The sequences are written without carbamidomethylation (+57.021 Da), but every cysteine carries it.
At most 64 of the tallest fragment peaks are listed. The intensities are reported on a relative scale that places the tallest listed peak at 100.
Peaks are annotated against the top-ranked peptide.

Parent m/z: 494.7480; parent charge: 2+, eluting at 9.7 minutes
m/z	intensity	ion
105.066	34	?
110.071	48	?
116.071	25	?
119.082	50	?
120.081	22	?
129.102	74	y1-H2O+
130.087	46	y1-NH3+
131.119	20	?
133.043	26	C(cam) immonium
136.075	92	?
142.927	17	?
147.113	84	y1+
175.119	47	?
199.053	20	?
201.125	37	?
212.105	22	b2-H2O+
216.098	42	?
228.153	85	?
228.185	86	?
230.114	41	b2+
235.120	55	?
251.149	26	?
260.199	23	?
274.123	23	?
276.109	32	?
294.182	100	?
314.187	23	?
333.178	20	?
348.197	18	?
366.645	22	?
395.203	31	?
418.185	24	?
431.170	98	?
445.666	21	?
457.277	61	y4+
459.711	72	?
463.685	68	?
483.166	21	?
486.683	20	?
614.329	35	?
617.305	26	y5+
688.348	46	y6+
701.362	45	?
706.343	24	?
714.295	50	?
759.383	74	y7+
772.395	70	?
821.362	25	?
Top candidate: TQAACPNVK
Posterior probability: 99%
Alternative assignments: nothing close
Mods: only the fixed ones | Molecular formula: C40H69N13O14S | Calculated mass: 987.4808 Da | Mass error: +0.7 ppm | Matched intensity: 24% | Bonds covered: 5 of 8 | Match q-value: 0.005

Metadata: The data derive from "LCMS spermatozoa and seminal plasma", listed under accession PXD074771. Origin (species): Equus caballus. Recorded for this sample: material: seminal plasma. Proteolytic enzyme: trypsin. Instrument: Q Exactive HF (fragmentation by HCD).